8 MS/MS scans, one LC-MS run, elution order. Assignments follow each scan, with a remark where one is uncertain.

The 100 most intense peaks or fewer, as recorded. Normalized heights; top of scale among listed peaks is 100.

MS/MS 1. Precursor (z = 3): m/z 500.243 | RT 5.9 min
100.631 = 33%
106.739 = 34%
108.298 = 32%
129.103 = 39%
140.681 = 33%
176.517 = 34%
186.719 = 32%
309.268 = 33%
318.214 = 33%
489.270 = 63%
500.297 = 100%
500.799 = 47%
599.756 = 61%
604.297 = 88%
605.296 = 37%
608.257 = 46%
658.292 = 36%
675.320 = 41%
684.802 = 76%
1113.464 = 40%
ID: IAVHDSSNADENVK (very likely)
PTMs: none; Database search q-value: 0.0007; Source protein: Nickel-dependent lactate racemase (larA, A0A4P9CC28); Location: 129-142
Peak identities: 604.297 (y5) | 684.802 (y13-17(2+)) | 489.270 (y4) | 599.756 (y11-17(2+)) | 608.257 (y11(2+)) | 675.320 (y6) | 129.103 (y1-18) | 605.296 (y5 M+1) | 658.292 (y6-17)

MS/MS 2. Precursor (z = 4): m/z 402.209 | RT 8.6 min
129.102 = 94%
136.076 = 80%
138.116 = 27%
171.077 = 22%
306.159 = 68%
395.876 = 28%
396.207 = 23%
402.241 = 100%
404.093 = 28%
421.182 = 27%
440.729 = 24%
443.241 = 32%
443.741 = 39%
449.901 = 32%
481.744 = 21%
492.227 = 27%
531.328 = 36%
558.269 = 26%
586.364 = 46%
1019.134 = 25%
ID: KKAYDDILSDYFK (very likely)
PTMs: none; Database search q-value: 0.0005; Source protein: Nitric oxide reductase activation-like protein (CPZ25_010615, A0A4P9C8A7); Location: 110-122
Peak identities: 129.102 (b2(2+)) | 136.076 (imm. Y) | 443.241 (y7(2+)) | 558.269 (y9(2+))

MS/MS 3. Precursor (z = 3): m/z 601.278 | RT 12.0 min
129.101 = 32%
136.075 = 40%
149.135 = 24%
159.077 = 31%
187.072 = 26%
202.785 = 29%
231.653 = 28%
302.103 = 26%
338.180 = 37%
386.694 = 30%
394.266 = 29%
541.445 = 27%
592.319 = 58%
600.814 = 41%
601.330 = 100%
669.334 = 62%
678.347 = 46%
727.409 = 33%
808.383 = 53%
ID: GEDYEDSSKLPKDYR (very likely)
PTMs: none; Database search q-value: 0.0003; Source protein: Ferritin-like domain-containing protein (CPZ25_010205, A0A4P9C889); Location: 343-357
Peak identities: 669.334 (y11(2+)) | 808.383 (y13(2+)) | 678.347 (y5) | 136.075 (imm. Y) | 338.180 (y2) | 159.077 (a2) | 302.103 (b3) | 187.072 (b2)

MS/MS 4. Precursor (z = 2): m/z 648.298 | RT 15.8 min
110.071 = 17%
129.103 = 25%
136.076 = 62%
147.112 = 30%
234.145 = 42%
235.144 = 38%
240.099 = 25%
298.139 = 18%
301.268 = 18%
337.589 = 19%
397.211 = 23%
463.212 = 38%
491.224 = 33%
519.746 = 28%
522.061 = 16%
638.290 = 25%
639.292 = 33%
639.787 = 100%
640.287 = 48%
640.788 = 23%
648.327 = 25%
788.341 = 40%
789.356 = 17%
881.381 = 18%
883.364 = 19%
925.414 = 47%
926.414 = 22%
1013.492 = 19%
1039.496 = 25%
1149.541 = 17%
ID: QEIHFEDYSK (near certain)
PTMs: none; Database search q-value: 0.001; Source protein: Glutamine synthetase type III (CPZ25_011230, A0A4P9C8H7); Location: 570-579
Peak identities: 639.787 (p-17(2+)) | 136.076 (imm. Y) | 640.287 (p-17(2+) M+1) | 925.414 (y7) | 234.145 (y2) | 788.341 (y6) | 463.212 (y7(2+)) | 491.224 (b4-17) | 639.292 (p-18(2+)) | 147.112 (y1) | 519.746 (y8(2+)) | 638.290 (b5-17) | 240.099 (b2-18) | 129.103 (y1-18) | 640.788 (p-17(2+) M+2) | 397.211 (y3) | 926.414 (y7 M+1) | 881.381 (b7-18) | 1149.541 (y9-18) | 110.071 (imm. H)

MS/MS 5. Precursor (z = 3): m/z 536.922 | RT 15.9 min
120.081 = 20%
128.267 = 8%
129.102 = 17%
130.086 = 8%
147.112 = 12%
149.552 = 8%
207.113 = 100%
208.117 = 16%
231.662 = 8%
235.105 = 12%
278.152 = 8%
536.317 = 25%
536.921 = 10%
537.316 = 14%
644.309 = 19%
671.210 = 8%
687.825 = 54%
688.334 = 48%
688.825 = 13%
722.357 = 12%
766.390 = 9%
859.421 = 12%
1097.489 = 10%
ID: SFSGNKEHLAEMMK (very likely)
PTMs: none; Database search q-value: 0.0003; Source protein: 2-oxoacid:ferredoxin oxidoreductase subunit beta (CPZ25_016875, A0A4V1GMD7); Location: 165-178
Peak identities: 207.113 (a2) | 687.825 (y12(2+)) | 120.081 (imm. F) | 644.309 (y11(2+)) | 129.102 (y1-18) | 208.117 (a2 M+1) | 235.105 (b2) | 147.112 (y1) | 722.357 (y6) | 536.921 (p(3+)) | 130.086 (y1-17) | 278.152 (y2)

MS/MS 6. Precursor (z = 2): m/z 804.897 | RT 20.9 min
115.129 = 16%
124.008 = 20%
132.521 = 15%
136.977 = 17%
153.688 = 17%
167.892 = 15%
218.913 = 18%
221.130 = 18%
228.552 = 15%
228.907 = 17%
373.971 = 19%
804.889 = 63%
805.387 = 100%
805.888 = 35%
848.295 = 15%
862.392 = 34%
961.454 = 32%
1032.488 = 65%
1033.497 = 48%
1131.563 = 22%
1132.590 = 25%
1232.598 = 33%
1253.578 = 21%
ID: TFQTVAVETGEDGVR (very likely)
PTMs: none; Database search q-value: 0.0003; Source protein: Molybdopterin molybdenumtransferase (CPZ25_000535, A0A4P9C5D8); Location: 352-366
Peak identities: 805.387 (p(2+) M+1) | 1032.488 (y10) | 804.889 (p(2+)) | 1033.497 (y10 M+1) | 805.888 (p(2+) M+2) | 862.392 (y8) | 1232.598 (y12) | 961.454 (y9) | 1131.563 (y11) | 221.130 (a2)

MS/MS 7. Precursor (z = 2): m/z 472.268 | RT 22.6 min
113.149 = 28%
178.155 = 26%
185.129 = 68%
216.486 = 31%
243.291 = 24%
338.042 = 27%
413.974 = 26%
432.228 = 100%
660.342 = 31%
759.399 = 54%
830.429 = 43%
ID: IAVLDPMGK (near certain)
PTMs: none; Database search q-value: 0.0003; Source protein: RNA-binding transcriptional accessory protein (CPZ25_015100, A0A4P9CAJ4); Location: 330-338
Peak identities: 432.228 (y4) | 185.129 (b2) | 759.399 (y7) | 830.429 (y8) | 660.342 (y6)

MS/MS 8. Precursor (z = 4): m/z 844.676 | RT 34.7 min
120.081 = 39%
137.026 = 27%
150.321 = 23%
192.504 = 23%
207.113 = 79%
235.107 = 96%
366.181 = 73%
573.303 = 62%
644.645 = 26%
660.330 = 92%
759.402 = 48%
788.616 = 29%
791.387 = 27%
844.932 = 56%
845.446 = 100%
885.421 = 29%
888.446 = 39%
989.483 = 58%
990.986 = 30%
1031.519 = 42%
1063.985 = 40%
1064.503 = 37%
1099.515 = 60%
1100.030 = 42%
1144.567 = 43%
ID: FAFIPYLGKNDHSAQLEQVEVTEVSPVSDR (toss-up)
Peak identities: 660.330 (y6) | 366.181 (b3) | 573.303 (y5) | 989.483 (y9) | 759.402 (y7) | 1144.567 (b20(2+)) | 888.446 (y8) | 120.081 (imm. F)

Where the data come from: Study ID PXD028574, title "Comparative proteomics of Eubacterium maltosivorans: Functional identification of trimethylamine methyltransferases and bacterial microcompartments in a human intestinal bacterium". The specimen is from Eubacterium maltosivorans. The enzyme used for digestion was trypsin. Mass spectrometer Orbitrap Exploris 480, fragmentation HCD.